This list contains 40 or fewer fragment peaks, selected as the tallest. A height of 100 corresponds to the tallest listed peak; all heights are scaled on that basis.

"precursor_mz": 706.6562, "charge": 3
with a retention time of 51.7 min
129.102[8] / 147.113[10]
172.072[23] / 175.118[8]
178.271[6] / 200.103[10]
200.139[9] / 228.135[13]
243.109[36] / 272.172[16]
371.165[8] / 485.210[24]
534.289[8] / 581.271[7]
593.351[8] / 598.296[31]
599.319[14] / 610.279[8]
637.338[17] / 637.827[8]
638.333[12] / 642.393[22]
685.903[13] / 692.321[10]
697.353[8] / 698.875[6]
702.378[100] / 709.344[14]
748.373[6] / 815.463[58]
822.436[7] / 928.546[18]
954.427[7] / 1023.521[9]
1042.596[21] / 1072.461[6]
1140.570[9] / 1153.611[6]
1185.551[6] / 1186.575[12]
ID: QAHLC(cam)VLASN(-nh3)C(cam)DEPMYVK (outside chance, 35%)
Labelled peaks:
147.113 y1 +K
637.338 y5
200.103 b2 +QA
610.279 b5 +HLC(cam)
709.344 b6 +V
822.436 b7 +L
129.102 y1-H2O
748.373 y6-H2O
692.321 b6-NH3

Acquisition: Sample from Mus musculus. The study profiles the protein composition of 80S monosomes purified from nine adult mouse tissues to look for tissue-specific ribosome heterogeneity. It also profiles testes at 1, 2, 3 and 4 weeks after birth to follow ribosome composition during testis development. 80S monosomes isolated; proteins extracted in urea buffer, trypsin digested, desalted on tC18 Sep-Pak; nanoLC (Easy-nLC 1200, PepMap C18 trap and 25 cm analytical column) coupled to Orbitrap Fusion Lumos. Recorded for this sample: material: liver; time: adult; extract: 80S ribosome (monosome) proteins. Enzymatic digestion was performed using trypsin. Instrument = Orbitrap Fusion Lumos; fragmentation = HCD.